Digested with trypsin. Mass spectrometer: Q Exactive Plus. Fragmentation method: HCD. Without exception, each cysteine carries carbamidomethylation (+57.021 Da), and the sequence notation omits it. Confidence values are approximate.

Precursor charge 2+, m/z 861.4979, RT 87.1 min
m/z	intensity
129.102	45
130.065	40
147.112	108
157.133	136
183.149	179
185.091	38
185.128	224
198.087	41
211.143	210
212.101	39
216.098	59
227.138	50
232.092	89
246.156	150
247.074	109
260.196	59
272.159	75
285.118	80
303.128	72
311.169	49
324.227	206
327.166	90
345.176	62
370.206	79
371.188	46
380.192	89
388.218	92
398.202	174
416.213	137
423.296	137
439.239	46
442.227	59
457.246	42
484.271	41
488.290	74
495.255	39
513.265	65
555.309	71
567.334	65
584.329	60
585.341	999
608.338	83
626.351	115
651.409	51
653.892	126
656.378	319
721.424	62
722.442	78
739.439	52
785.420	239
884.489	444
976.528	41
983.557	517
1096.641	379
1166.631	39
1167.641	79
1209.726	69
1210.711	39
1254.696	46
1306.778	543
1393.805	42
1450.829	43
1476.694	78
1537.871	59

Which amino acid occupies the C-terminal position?
That is lysine (K).

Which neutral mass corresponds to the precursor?
A neutral mass of 1720.981 Da follows from (m/z − 1.00728) × 2.

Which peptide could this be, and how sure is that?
{"LASGSPIIVVEAPPMLK": "very strong"}

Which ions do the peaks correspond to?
{"y1": 147.112, "y2": 260.196, "y4": 488.290, "y5": 585.341, "y6": 656.378, "y7": 785.420, "y8": 884.489, "y9": 983.557, "y10": 1096.641, "y11": 1209.726, "y12": 1306.778, "y12^2": 653.892, "y13": 1393.805, "y14": 1450.829, "y15": 1537.871, "b2": 185.128, "b3": 272.159, "b5": 416.213, "b6": 513.265, "b7": 626.351, "b8": 739.439, "y1-18": 129.102, "b4-18": 311.169, "b5-18": 398.202, "b6-18": 495.255, "b7-18": 608.338, "b8-18": 721.424, "a2": 157.133, "a5": 388.218, "internal PI-28": 183.149, "internal SP": 185.091, "internal ASG-18": 198.087, "internal PI": 211.143, "internal ASG": 216.098, "internal SGS": 232.092, "internal ASGS": 303.128, "internal PII": 324.227, "internal PIIV": 423.296, "internal PPML": 439.239, "internal PIIVVE": 651.409}

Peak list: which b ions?
b2, b3, b5, b6, b7 and b8.

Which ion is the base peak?
For m/z 585.341, the assignment is y5: the last 5 residues (PPMLK), charge 1+.

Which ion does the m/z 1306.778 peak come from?
The ion y12 accounts for m/z 1306.778: the last 12 residues (PIIVVEAPPMLK), charge 1+.

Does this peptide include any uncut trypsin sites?
Zero.